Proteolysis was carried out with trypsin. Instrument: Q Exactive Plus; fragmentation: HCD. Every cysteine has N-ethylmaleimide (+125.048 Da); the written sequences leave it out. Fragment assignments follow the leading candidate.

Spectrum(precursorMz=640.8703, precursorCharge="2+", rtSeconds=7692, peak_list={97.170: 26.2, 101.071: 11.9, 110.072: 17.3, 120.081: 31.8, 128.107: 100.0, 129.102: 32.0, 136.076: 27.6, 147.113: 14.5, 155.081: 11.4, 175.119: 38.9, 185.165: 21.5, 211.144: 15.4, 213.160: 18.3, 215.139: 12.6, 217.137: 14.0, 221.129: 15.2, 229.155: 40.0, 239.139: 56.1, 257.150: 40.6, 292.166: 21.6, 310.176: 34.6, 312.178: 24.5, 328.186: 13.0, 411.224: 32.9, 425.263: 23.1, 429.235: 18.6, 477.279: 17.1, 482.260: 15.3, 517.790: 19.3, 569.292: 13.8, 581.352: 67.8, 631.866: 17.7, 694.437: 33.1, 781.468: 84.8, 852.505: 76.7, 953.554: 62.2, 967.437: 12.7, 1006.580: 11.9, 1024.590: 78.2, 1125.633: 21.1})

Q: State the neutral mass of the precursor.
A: The value is 1279.726 Da, the product of (m/z − 1.00728) and 2.

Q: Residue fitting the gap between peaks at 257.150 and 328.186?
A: With a residue mass of 71.037, alanine (A) matches the gap of 71.036.

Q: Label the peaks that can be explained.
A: immonium H at 110.072, a1 at 128.107, y1 at 175.119, int(VI-CO) at 185.165, int(VI) at 213.160, a2 at 229.155, b2-H2O at 239.139, b2 at 257.150, b3-H2O at 310.176, y2 at 312.178, b3 at 328.186, b4-H2O at 411.224, y3 at 425.263, b4 at 429.235, y9++ at 477.279, b5-H2O at 482.260, b6-H2O at 569.292, y5 at 581.352, prec-H2O++ at 631.866, y6 at 694.437, y7 at 781.468, y8 at 852.505, y9 at 953.554, y10-H2O at 1006.580, y10 at 1024.590, y11 at 1125.633

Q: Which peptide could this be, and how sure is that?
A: [+42.0106]-LTATASLGVIHR
Est. probability: 0.90

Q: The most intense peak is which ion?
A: Identity of m/z 128.107: a1 - the first residue (L), charge 1+, minus CO.

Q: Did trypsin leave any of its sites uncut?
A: No missed cleavages.

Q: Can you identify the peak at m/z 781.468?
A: That's y7 at m/z 781.468, in other words the last 7 residues (SLGVIHR), charge 1+.